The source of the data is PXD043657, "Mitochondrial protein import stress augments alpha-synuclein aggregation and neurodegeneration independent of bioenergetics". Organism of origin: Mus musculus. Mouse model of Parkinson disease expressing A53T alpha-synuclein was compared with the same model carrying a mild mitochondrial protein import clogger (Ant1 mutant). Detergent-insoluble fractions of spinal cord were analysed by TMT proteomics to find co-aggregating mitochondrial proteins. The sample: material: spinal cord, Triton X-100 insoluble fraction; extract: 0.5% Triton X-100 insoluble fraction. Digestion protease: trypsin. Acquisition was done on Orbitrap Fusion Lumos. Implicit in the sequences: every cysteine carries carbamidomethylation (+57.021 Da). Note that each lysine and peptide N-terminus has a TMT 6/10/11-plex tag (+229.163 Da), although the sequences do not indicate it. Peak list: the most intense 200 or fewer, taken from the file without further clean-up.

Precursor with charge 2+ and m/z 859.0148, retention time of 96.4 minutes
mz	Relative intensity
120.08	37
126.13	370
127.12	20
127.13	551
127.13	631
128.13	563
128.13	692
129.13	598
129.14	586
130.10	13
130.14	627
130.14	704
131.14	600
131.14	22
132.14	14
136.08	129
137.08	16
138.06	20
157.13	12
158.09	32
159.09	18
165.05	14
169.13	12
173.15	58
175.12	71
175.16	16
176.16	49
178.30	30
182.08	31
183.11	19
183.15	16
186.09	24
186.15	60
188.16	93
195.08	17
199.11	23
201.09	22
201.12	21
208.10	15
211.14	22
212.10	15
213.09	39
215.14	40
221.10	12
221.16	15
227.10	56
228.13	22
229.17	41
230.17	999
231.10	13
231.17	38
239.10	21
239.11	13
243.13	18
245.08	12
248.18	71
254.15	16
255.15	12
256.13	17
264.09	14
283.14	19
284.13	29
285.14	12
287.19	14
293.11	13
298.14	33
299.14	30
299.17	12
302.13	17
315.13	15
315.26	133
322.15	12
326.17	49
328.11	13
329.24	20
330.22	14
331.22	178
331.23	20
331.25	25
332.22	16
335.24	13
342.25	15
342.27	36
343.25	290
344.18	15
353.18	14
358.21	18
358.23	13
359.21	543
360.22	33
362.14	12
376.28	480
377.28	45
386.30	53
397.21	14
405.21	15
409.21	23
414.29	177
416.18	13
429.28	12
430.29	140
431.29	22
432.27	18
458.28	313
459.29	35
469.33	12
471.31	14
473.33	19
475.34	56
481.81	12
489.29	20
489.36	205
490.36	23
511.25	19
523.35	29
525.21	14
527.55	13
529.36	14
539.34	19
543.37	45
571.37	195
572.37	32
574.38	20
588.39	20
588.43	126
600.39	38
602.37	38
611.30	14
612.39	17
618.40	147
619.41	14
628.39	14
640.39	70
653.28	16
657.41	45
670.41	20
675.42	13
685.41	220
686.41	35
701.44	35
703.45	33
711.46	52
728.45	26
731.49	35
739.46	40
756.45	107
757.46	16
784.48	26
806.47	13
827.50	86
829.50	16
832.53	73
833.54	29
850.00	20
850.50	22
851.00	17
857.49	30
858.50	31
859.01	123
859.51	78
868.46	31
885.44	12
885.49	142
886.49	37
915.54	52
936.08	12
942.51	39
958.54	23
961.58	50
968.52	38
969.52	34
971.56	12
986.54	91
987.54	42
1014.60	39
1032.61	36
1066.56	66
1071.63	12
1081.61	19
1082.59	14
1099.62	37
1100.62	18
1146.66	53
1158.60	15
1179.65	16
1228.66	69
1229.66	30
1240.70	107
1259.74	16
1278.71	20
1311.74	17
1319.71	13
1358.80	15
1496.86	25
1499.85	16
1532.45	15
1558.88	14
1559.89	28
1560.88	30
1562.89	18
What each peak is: y1 +K 376.28; y2 +I 489.36; y3 +E 618.40; y4 +I 731.49; y5 +T 832.53; y6 +E 961.58; y7 +A 1032.61; y8 +N 1146.66; y9 +L 1259.74; y10 +V 1358.80; b1 +E 359.21; b2 +V 458.28; b3 +L 571.37; b4 +N 685.41; b5 +A 756.45; b6 +E 885.49; b7 +T 986.54; b8 +I 1099.62; b9 +E 1228.66; y3-H2O 600.39; y7-H2O 1014.60; b6-NH3 868.46; b7-H2O 968.52; b8-H2O 1081.61; b8-NH3 1082.59; a1 331.22; a2 430.29; a3 543.37; a4 657.41; a5 728.45; a6 857.49; a7 958.54; a8 1071.63; parent-H2O 2+ 850.00; parent-NH3 2+ 850.50; parent 2+ 859.01; internal-NA-CO 158.09; internal-NA 186.09; internal-AE 201.09; internal-ET-H2O 213.09; internal-TI 215.14; internal-LN 228.13; internal-ET 231.10; internal-IE 243.13; internal-AET-H2O 284.13; internal-LNA 299.17; internal-AET 302.13; internal-NAE 315.13; internal-ETI-H2O 326.17; internal-ETI 344.18; internal-NAET 416.18; intact tag 230.17; reporter ion 126.13; reporter ion 127.12; reporter ion 127.13; reporter ion 127.13; reporter ion 128.13; reporter ion 128.13; reporter ion 129.13; reporter ion 129.14; reporter ion 130.14; reporter ion 130.14; reporter ion 131.14; reporter ion 131.14; reporter ion M+1 132.14; intact tag M+1 231.17; a1 M+1 332.22; b1 M+1 360.22; y1 M+1 377.28; a2 M+1 431.29; b2 M+1 459.29; y2 M+1 490.36; b3 M+1 572.37; y3 M+1 619.41; b4 M+1 686.41; y5 M+1 833.54; parent-NH3 2+ M+1 851.00; a6 M+1 858.50; parent 2+ M+1 859.51; b7-H2O M+1 969.52; b7 M+1 987.54; b8 M+1 1100.62; b9 M+1 1229.66
Top candidate: EVLNAETIEIK
Confidence in the match: firm
Formula: C71[13C]8H135N15[15N]2O24
Theoretical neutral mass: 1716.0075 Da
Precursor mass error: +4.4 ppm
Share of listed intensity explained: 76%
Bonds covered: 10 of 10
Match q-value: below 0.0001
Protein's organism: Mus musculus
Observed mass: 1716.015 Da
Residues the ladder does not order: none
Likely co-fragmented peptide: LAPEVM[Oxidation]EDLVK/2 at m/z 859.50, with b2 414.29; y2 475.34; y3 588.43; b4 640.39; y4 703.45; b5 739.46; b6 886.49